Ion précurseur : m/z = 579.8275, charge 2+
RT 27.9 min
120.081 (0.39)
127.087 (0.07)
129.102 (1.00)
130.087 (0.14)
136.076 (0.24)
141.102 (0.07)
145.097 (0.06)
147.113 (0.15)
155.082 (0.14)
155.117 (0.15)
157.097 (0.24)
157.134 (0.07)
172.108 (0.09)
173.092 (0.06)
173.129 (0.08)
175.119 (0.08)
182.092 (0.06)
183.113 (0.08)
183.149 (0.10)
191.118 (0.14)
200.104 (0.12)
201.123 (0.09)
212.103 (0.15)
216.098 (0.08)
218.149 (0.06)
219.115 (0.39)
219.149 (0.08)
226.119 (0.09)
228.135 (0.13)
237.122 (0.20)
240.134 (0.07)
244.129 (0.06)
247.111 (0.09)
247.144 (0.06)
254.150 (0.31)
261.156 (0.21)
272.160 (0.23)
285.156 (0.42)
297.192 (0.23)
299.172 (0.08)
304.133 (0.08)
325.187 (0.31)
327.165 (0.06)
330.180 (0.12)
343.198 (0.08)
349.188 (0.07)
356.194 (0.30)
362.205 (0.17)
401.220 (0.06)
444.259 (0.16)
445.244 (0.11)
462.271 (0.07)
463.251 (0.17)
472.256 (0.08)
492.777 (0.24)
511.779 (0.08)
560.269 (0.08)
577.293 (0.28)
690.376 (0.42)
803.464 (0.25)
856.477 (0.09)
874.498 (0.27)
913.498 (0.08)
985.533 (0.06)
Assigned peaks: 147.113 y1; 261.156 y2; 362.205 y3; 463.251 y4; 577.293 y5; 690.376 y6; 803.464 y7; 874.498 y8; 157.097 b2; 285.156 b3; 356.194 b4; 130.087 y1-NH3; 244.129 y2-NH3; 445.244 y4-H2O; 560.269 y5-NH3; 985.533 y9-NH3; 492.777 y9-H2O 2+; 129.102 a2; 172.108 int(QA-CO); 200.104 int(QA); 216.098 int(NT); 228.135 int(VQ); 299.172 int(VQA)
ID: GVQAILNTTNK
Reliability: 99%
Molecular formula: C49H87N15O17
Calculated monoisotopic mass: 1157.6404 Da
Bond coverage: 9 of 10
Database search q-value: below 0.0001
Protein match: Dehydrogenase/reductase SDR family member 1 (Dhrs1, Q99L04)
Location: 96-106
Taxon: Mus musculus
Termini: one end was not made by the enzyme
Order taken from the database: G1-V2

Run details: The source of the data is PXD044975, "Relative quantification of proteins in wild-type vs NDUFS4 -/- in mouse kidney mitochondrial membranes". This one is from Mus musculus. Sample details: material: kidney mitochondrial membranes; genotype: wild type; health: healthy; time: age 4-5 weeks. The protein sample was treated with trypsin for digestion. Instrument: Q Exactive HF; fragmentation: HCD.